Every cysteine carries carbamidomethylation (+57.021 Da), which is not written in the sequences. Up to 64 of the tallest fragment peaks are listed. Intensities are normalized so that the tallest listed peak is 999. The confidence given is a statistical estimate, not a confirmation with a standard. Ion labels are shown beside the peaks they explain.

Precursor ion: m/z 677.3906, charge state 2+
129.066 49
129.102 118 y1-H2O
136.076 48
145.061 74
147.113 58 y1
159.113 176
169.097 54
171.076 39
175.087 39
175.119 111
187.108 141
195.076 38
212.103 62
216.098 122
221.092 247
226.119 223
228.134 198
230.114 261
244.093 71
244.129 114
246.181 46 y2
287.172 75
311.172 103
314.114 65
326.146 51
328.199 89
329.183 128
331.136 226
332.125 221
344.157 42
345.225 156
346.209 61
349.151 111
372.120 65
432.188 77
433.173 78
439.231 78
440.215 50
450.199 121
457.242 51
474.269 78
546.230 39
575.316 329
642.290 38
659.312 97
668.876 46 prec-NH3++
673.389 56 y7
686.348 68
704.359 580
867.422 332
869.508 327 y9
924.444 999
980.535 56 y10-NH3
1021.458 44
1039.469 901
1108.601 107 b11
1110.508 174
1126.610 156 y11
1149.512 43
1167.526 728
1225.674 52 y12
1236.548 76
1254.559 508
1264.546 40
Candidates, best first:
1. KVEQPVGEGLAVK (90%)
Mods: none; Molecular formula: C60H104N16O19; Calculated monoisotopic mass: 1352.7664 Da; Precursor mass error: +0.2 ppm; Share of listed intensity explained: 10%; Cleavages seen: 6 of 12; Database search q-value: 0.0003; Organism: Mus musculus; Precursor neutral mass: 1352.767 Da; Stretches of unproven order: E3-Q4, P5-V6, G7-A11

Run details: The biological source of the sample is Mus musculus. Recorded for this sample: strain: EGFP-SSC cell line; material: spermatogonial stem cell lysate; treatment: H3S10ph peptide bait; time: 48 h differentiation co-culture; extract: biotin-streptavidin peptide pull-down, on-bead digest. Proteins were cut into peptides with trypsin. Recorded on Orbitrap Fusion Lumos. Multiply charged fragments may be listed at their singly charged m/z, since the data were charge-deconvoluted.